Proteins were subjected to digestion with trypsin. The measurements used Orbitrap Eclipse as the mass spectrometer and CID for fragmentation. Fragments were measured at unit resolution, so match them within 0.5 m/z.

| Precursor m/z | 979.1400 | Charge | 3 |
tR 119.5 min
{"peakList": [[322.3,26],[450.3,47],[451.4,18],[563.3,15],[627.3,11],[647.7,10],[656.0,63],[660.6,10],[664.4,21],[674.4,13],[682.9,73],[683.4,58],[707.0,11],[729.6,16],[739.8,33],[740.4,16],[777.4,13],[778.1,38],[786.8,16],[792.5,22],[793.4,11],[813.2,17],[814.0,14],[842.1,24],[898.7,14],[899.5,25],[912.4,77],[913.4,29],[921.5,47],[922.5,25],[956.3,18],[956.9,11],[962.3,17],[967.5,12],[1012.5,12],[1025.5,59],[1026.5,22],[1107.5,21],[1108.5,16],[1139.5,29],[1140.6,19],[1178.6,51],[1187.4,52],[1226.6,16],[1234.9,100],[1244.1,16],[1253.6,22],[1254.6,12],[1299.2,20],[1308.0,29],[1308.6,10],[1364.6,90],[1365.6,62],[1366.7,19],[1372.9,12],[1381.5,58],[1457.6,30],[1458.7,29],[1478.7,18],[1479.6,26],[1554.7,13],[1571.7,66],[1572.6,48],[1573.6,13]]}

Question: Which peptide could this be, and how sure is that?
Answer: [TMTpro]-ETDYVLNNGFNPC[Carbamidomethyl]WEQTLQFR
Posterior probability: 99%

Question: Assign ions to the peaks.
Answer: 450.3 = y3, 451.4 = y3 iso1, 563.3 = y4, 627.3 = b8++, 656.0 = b9++, 664.4 = y5, 682.9 = y10++, 729.6 = b10++, 739.8 = y11++, 777.4 = b11-H2O++, 786.8 = b11++, 792.5 = y6, 793.4 = y6 iso1, 813.2 = y12++ or b4, 842.1 = y13++, 898.7 = y14++, 912.4 = b5, 913.4 = b5 iso1, 921.5 = y7, 922.5 = y7 iso1, 956.3 = y15++, 1012.5 = y16++, 1025.5 = b6, 1026.5 = b6 iso1, 1107.5 = y8, 1108.5 = y8 iso1, 1139.5 = b7, 1140.6 = b7 iso1, 1187.4 = b17++, 1253.6 = b8, 1254.6 = b8 iso1, 1308.0 = b19++, 1364.6 = y10, 1365.6 = y10 iso1, 1381.5 = b20++, 1457.6 = b10, 1458.7 = b10 iso1, 1478.7 = y11, 1554.7 = b11-NH3, 1571.7 = b11, 1572.6 = b11 iso1

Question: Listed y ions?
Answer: y3, y4, y5, y6, y7, y8, y10, y11, y13, y14, y15 and y16.